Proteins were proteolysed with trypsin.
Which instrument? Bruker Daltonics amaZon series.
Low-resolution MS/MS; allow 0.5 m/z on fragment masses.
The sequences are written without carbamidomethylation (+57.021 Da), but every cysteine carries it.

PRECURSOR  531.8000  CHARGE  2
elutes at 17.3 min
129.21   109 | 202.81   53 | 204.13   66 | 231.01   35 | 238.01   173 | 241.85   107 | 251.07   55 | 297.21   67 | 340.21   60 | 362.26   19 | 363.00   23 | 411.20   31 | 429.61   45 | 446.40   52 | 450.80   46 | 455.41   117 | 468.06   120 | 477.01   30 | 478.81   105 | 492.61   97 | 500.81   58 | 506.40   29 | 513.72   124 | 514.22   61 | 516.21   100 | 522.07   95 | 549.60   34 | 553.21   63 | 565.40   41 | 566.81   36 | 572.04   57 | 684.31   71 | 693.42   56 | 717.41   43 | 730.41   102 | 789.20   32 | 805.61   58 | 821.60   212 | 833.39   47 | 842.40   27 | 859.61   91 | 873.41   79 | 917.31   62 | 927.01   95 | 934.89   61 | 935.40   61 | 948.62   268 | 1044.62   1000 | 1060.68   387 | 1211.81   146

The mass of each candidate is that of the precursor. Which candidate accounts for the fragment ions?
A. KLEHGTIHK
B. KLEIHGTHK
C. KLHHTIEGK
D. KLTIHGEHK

Option C. The number of matched b and y ions is 6 for A, 5 for B, 11 for C and 6 for D.

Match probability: 99%
Peak assignments:
129.21	y1-H2O
204.13	y2
362.26	b3-NH3
411.20	y7++
446.40	y4
468.06	y8++
516.21	b4
684.31	y6
730.41	b6
821.60	y7
842.40	b7-NH3
859.61	b7
917.31	y8-NH3